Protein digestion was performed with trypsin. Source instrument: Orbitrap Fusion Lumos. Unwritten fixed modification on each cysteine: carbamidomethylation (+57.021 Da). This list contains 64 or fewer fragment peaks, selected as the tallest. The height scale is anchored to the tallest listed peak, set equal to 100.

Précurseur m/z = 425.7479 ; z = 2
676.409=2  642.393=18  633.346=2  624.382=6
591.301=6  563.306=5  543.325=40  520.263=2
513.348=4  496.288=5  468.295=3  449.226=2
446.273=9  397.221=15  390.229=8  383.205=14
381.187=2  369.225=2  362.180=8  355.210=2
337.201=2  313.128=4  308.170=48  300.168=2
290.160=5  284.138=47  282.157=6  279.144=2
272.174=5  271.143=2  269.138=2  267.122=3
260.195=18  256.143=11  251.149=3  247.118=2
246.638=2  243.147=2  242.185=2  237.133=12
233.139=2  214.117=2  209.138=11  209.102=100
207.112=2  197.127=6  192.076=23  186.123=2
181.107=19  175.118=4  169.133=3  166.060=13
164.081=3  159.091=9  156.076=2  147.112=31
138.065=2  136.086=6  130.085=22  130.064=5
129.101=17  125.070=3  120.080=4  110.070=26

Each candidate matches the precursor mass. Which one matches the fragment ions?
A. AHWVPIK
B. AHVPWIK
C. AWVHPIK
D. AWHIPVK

B fits best. Matched ions (b and y): 6 for A, 9 for B, 4 for C and 2 for D.

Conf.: near certain, 99%
Annotation:
* 209.102 = b2
* 308.170 = b3
* 284.138 = internal PW
* 543.325 = y4
* 147.112 = y1
* 110.070 = Imm-H
* 130.085 = y1-NH3
* 181.107 = a2
* 642.393 = y5
* 260.195 = y2
* 129.101 = y1-H2O
* 397.221 = internal PWI
* 383.205 = internal VPW
* 237.133 = internal HV
* 209.138 = internal HV-CO
* 256.143 = internal PW-CO
* 159.091 = Imm-W
* 446.273 = y3
* 390.229 = y6++
* 591.301 = b5
* 197.127 = internal VP
* 563.306 = a5
* 272.174 = internal WI-CO
* 496.288 = internal VPWI
* 290.160 = b3-H2O
* 169.133 = internal VP-CO
* 520.263 = internal HVPW
* 242.185 = y2-H2O
* 300.168 = internal WI